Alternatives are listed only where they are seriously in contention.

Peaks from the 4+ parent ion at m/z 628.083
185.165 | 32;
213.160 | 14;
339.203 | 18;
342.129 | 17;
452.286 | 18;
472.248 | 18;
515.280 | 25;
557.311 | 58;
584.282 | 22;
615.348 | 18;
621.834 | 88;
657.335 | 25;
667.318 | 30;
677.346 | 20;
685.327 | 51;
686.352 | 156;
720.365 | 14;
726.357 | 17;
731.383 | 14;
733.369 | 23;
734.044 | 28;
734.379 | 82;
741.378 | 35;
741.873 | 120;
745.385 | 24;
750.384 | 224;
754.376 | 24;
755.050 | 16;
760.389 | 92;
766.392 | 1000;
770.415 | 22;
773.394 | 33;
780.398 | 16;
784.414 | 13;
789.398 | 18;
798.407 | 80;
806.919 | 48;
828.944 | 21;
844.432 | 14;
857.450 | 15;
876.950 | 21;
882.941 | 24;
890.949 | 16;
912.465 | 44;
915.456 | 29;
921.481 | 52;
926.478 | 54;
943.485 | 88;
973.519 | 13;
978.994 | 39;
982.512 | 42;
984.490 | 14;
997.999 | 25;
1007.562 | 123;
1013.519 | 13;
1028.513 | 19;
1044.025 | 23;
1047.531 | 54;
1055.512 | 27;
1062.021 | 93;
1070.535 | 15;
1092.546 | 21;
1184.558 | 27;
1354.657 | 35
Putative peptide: LVPSRDQTLQEELARQQVNER
Certainty: 99%
Not ruled out: none
Explained intensity: 63%
Protein: Alpha-actinin-3 (Actn3, O88990)
Location: 623-643
Protein's organism: Mus musculus
Measured neutral mass: 2508.303 Da
Residues the ladder does not order: L1-V2, S4-R5, L13-R15, Q16-R21
Interpreted peaks: y19³⁺ = 766.392 | y12²⁺ = 750.384 | y11²⁺ = 686.352 | y12-NH3²⁺ = 741.873 | y10²⁺ = 621.834 | y13-NH3²⁺ = 798.407 | y9²⁺ = 557.311 | y15²⁺ = 921.481 | internal PSRDQT = 685.327 | y13²⁺ = 806.919 | y7-NH3 = 912.465 | y8-H2O = 982.512 | y16²⁺ = 978.994 | y12-H2O²⁺ = 741.378 | y6 = 773.394 | a2 = 185.165 | y18³⁺ = 734.044 | internal PSRDQ = 584.282 | y11-H2O²⁺ = 677.346 | y14²⁺ = 857.450 | b2 = 213.160

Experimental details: The origin of the sample is Mus musculus. Protein cleavage by trypsin. Acquisition instrument: Q Exactive.